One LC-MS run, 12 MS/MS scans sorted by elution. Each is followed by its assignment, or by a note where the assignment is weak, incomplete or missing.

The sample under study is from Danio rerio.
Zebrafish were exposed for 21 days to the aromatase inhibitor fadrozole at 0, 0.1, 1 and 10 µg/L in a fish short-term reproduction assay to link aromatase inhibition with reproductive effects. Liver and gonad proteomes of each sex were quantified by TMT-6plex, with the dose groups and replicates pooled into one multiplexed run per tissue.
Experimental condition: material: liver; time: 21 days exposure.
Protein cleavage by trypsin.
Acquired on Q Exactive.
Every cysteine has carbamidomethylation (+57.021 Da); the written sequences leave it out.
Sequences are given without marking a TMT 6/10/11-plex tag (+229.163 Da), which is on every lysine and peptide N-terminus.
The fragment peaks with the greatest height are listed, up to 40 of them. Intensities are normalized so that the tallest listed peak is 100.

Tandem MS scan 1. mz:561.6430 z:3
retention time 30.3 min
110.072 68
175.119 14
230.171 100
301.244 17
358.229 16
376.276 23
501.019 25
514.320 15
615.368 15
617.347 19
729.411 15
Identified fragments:
* 110.072 = imm. H
* 175.119 = y1
* 230.171 = tag ion
* 301.244 = a1
* 514.320 = b3
* 615.368 = b4
* 617.347 = y5
* 729.411 = b5
ID: VGQTNISHMLTPR
Probability correct: 0.90
Mods: only the fixed ones; Precursor mass error: -3.9 ppm; From protein: Dimethylglycine dehydrogenase, mitochondrial (dmgdh, A0AC58IBU5)

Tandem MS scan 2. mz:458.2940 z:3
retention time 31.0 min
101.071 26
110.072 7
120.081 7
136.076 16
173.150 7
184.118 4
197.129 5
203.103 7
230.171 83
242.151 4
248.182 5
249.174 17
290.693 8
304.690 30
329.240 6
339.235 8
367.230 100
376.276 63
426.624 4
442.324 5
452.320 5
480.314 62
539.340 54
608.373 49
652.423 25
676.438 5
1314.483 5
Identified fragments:
* 101.071 = imm. Q
* 110.072 = imm. H
* 136.076 = imm. Y
* 184.118 = b1 2+
* 230.171 = tag ion
* 242.151 = LQ internal
* 304.690 = b3 2+
* 339.235 = a1
* 367.230 = b1
* 376.276 = y1
* 452.320 = a2
* 480.314 = b2
* 539.340 = y2
* 608.373 = b3
* 652.423 = y3
ID: HLQIIYK
Probability correct: 0.99
Mods: only the fixed ones; Precursor mass error: -3.1 ppm; From protein: Alpha-1,4 glucan phosphorylase (pygl, Q5RKM9)

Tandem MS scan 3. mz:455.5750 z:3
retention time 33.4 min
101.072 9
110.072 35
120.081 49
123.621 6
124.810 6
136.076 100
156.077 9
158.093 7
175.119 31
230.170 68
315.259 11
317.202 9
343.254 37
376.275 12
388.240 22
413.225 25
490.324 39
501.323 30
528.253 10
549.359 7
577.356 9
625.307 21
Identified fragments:
* 110.072 = imm. H
* 120.081 = imm. F
* 136.076 = imm. Y
* 158.093 = y1-NH3
* 175.119 = y1
* 230.170 = tag ion
* 315.259 = a1
* 343.254 = b1
* 413.225 = y3
* 490.324 = b2
* 528.253 = y4
* 549.359 = a3
* 577.356 = b3
* 625.307 = y5
ID: LFSYPDTHR
Probability correct: 0.99
Mods: only the fixed ones; Precursor mass error: -4.1 ppm; From protein: Catalase (cat, Q9PT92)

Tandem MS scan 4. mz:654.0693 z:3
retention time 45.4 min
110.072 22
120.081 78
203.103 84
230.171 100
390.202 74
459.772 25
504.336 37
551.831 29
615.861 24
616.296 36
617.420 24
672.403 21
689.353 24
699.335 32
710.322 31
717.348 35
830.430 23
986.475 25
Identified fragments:
* 230.171 = tag ion
* 459.772 = b4 2+
* 504.336 = y2
* 551.831 = b6 2+
* 615.861 = b7 2+
* 617.420 = y3
* 672.403 = b8 2+
ID: SKDEALQLIQK
Probability correct: 0.99
Mods: only the fixed ones; Precursor mass error: -5.7 ppm; From protein: Peptidyl-prolyl cis-trans isomerase (pin1, Q6PBX1)

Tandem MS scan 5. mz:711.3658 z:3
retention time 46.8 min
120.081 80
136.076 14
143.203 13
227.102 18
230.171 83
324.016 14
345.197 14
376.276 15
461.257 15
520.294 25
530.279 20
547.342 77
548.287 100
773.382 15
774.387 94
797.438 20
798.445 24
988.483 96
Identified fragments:
* 120.081 = imm. F
* 136.076 = imm. Y
* 227.102 = PE internal
* 230.171 = tag ion
* 376.276 = y1
* 461.257 = b3
* 520.294 = a4
* 530.279 = b4-H2O
* 547.342 = y3
* 548.287 = b4
* 774.387 = b6
* 797.438 = y5
* 988.483 = b8
ID: GSSSPEVDFSLSYGNK
Probability correct: 0.90
Mods: only the fixed ones; Precursor mass error: -3.9 ppm; From protein: Mucin 13b, cell surface-associated (muc13b, E7F116)

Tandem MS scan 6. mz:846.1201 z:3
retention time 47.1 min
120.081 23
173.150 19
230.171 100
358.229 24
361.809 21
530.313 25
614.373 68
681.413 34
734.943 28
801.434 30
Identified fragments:
* 120.081 = imm. F
* 230.171 = tag ion
* 358.229 = b1
* 530.313 = b3
* 681.413 = y4
* 801.434 = b6
ID: QATVGDVNTARPGMLDFTGK
Probability correct: 0.60
Could also be: anything else (prob. 0.40)

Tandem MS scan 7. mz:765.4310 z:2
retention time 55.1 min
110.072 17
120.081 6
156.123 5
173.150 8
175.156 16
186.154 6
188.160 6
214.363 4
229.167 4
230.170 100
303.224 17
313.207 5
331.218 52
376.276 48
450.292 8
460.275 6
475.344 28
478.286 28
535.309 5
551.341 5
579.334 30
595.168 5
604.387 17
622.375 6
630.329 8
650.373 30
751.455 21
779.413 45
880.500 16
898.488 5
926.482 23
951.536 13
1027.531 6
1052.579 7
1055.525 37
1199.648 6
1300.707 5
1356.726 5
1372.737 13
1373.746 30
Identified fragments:
* 120.081 = imm. F
* 230.170 = tag ion
* 303.224 = a1
* 331.218 = b1
* 376.276 = y1
* 450.292 = a2
* 460.275 = b2-H2O
* 475.344 = y2
* 478.286 = b2
* 551.341 = a3
* 579.334 = b3
* 604.387 = y3
* 622.375 = a4
* 650.373 = b4
* 751.455 = y4
* 779.413 = b5
* 880.500 = y5
* 898.488 = a6
* 926.482 = b6
* 951.536 = y6
* 1027.531 = a7
* 1052.579 = y7
* 1055.525 = b7
* 1199.648 = y8
ID: TFTAEFEVK
Probability correct: 0.99
Mods: only the fixed ones; Precursor mass error: -4.5 ppm

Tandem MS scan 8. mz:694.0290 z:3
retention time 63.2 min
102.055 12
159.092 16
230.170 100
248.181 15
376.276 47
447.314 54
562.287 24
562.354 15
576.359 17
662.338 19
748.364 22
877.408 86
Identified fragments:
* 102.055 = imm. E
* 159.092 = imm. W
* 230.170 = tag ion
* 376.276 = y1
* 447.314 = y2
* 562.287 = b4
* 576.359 = y3
* 748.364 = b5
* 877.408 = b6
ID: MSGGWELELNGTEAK
Probability correct: 0.90
Mods: only the fixed ones; Precursor mass error: -2.9 ppm; From protein: Complement component 1 Q subcomponent-binding protein, mitochondrial (c1qbp, F1R3F7)

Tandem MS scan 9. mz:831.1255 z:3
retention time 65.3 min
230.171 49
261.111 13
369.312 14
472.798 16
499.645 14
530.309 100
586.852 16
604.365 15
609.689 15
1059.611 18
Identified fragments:
* 230.171 = tag ion
* 472.798 = b4 2+
* 530.309 = b5 2+
* 586.852 = b6 2+
* 604.365 = y3
* 1059.611 = b5
ID: KLEDDILIMDDQNNK
Probability correct: 0.90
Mods: only the fixed ones; Precursor mass error: -2.5 ppm; From protein: Myosin-11a isoform X1 (myh11a, A0A8M9QFE6)

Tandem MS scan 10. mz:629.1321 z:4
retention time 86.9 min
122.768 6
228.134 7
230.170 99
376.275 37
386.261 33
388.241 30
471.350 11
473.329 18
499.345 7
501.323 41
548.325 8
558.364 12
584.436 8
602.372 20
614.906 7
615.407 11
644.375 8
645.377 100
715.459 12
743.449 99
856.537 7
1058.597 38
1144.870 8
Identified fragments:
* 228.134 = VQ internal
* 230.170 = tag ion
* 376.275 = y1
* 388.241 = b2
* 471.350 = IK internal
* 473.329 = a3
* 501.323 = b3
* 548.325 = y3
* 558.364 = y6 2+
* 584.436 = LIK internal
* 614.906 = y7 2+
* 645.377 = y4
* 715.459 = a5
* 743.449 = b5
* 856.537 = b6
* 1058.597 = b8
ID: GTIEILSDVQLIKPGDK
Probability correct: 0.99
Mods: only the fixed ones; Precursor mass error: -3.6 ppm; From protein: Large ribosomal subunit protein uL10 (rplp0, Q9PV90)

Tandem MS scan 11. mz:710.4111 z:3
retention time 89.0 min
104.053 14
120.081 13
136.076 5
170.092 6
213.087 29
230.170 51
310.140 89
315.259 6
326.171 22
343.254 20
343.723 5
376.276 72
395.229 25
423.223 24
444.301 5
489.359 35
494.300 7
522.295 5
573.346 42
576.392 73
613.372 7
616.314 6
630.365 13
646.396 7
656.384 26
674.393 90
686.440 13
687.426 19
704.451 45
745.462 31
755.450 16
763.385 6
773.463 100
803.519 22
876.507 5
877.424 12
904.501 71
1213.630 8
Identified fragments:
* 104.053 = imm. M
* 213.087 = PD internal
* 230.170 = tag ion
* 310.140 = PPD internal
* 315.259 = a1
* 326.171 = PDL internal
* 343.254 = b1
* 343.723 = y4-H2O 2+
* 376.276 = y1
* 423.223 = PPDL internal
* 444.301 = b2
* 489.359 = y2
* 522.295 = PPDLV internal
* 573.346 = b3
* 576.392 = y3
* 613.372 = y9 2+
* 646.396 = a4
* 656.384 = b4-H2O
* 674.393 = b4
* 686.440 = y4-H2O
* 687.426 = y4-NH3
* 704.451 = y4
* 745.462 = a5
* 755.450 = b5-H2O
* 773.463 = b5
* 803.519 = y5
* 876.507 = a6
* 904.501 = b6
* 1213.630 = b9
ID: LTETVMPPDLVQSLK
Probability correct: 0.99
Mods: only the fixed ones; Precursor mass error: -4.9 ppm; From protein: Peroxisomal multifunctional enzyme type 2 (hsd17b4, Q8AYH1)

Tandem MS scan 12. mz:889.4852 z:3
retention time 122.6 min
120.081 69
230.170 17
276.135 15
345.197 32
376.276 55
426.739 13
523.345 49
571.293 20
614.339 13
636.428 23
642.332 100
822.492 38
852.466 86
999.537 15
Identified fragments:
* 120.081 = imm. F
* 230.170 = tag ion
* 276.135 = FQ internal
* 345.197 = b1
* 376.276 = y1
* 523.345 = y2
* 571.293 = b3
* 614.339 = a4
* 636.428 = y3
* 642.332 = b4
* 822.492 = y5
* 852.466 = b6
* 999.537 = b7
ID: DPEAPIFQVADYGLVADLFK
Probability correct: 0.90
Mods: only the fixed ones; Precursor mass error: -2.7 ppm; From protein: Electron transfer flavoprotein subunit alpha (etfa, Q7ZUS9)